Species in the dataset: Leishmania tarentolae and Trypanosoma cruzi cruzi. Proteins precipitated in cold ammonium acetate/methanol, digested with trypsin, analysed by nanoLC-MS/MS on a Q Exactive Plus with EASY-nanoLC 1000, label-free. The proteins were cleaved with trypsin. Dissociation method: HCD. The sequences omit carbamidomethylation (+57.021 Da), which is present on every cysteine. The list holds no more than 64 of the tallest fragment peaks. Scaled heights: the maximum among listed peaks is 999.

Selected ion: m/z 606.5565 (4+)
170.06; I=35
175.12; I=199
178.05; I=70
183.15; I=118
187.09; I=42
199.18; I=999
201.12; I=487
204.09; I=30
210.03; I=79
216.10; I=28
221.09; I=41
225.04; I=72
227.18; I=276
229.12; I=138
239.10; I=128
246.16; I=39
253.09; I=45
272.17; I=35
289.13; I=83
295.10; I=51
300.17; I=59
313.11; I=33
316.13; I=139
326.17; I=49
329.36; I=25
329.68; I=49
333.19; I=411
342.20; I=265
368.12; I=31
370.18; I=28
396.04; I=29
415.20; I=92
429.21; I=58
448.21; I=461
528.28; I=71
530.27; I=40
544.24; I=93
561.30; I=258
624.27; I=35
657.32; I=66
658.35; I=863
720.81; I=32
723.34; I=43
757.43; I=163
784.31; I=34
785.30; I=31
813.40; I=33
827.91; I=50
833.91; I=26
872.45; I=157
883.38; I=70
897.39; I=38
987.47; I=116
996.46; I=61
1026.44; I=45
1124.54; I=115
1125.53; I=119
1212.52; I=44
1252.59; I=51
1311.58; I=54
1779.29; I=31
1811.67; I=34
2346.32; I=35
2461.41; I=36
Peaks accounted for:
175.12: y1 +R
246.16: y2 +A
333.19: y3 +S
448.21: y4 +D
561.30: y5 +L
658.35: y6 +P
329.68: y6++
757.43: y7 +V
872.45: y8 +D
987.47: y9 +D
1124.54: y10 +H
1252.59: y11 +Q
227.18: b2 +LL
342.20: b3 +D
833.91: b13++
216.10: y4-NH3++
199.18: a2
201.12: internal LD-CO
229.12: internal LD
253.09: internal HD
289.13: internal CK
300.17: internal LW
316.13: internal WE
326.17: internal PLD
368.12: internal HDD
415.20: internal DLW
429.21: internal LWE
528.28: internal LDLW
544.24: internal DLWE
1125.53: y10 isotope
Candidate: LLDLWELCKQHDDVPLDSAR, probability 99%
Modifications: only the fixed ones | Chemical formula: C106H167N29O34S | Calculated monoisotopic mass: 2422.1951 Da | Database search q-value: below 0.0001 | Protein: Uncharacterized protein (LtaPh_2007100, A0A640KFB2) | Position in protein: 89-108 | Species: Leishmania tarentolae